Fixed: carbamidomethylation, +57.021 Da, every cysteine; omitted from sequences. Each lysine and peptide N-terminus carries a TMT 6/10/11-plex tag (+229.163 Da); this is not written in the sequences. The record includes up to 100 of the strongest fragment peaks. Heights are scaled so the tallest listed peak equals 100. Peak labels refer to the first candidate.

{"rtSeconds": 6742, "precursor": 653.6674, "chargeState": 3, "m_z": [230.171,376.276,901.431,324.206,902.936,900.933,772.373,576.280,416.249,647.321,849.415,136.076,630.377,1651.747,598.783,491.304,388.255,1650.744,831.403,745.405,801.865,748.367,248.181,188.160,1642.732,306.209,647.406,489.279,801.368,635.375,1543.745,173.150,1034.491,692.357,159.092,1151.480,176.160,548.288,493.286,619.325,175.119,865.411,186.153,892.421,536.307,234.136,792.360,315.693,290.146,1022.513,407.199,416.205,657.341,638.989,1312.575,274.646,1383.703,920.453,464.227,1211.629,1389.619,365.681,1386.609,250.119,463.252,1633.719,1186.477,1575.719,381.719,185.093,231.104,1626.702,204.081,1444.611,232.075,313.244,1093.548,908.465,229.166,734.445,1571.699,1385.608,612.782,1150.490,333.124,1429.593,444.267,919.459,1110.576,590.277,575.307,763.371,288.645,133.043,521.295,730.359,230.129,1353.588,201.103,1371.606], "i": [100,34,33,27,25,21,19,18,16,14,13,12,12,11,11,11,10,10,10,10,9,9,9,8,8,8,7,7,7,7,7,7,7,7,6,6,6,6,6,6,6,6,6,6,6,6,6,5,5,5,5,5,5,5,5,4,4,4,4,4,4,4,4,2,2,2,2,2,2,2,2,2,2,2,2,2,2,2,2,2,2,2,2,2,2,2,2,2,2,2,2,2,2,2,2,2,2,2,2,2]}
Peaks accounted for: y1 376.276 | y2 491.304 | y3 647.406 | y3++ 324.206 | y4++ 381.719 | y5++ 463.252 | y7 1110.576 | y8 1211.629 | y10 1383.703 | y10++ 692.357 | y11 1543.745 | y11++ 772.373 | b1 416.249 | b2 576.280 | b3 647.321 | b4 748.367 | b5 849.415 | b6 920.453 | b7 1034.491 | b9 1312.575 | b11++ 792.360 | y3-NH3 630.377 | y3-NH3++ 315.693 | y4-NH3 745.405 | y5-NH3 908.465 | y6-NH3 1022.513 | y7-NH3 1093.548 | y11-H2O++ 763.371 | b4-H2O 730.359 | b5-H2O 831.403 | a1 388.255 | a2 548.288 | a3 619.325 | int CA-CO 204.081 | int CA 232.075 | int CAT 333.124 | imm C(cam) 133.043 | imm Y 136.076 | imm W 159.092 | tag ion 230.171
Putative peptide: WCATTANYDRDK
Certainty: secure
Theoretical neutral mass: 1957.9722 Da
Bonds covered: 11 of 11
Protein: Matrix metalloproteinase-9 (MMP9, P14780)
Residues: 313-324
Protein's organism: Homo sapiens
Order taken from the database: none

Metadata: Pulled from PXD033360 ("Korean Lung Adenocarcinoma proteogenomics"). Biological source: Homo sapiens. The proteins underwent trypsin digestion. Instrument: Q Exactive (fragmentation by HCD).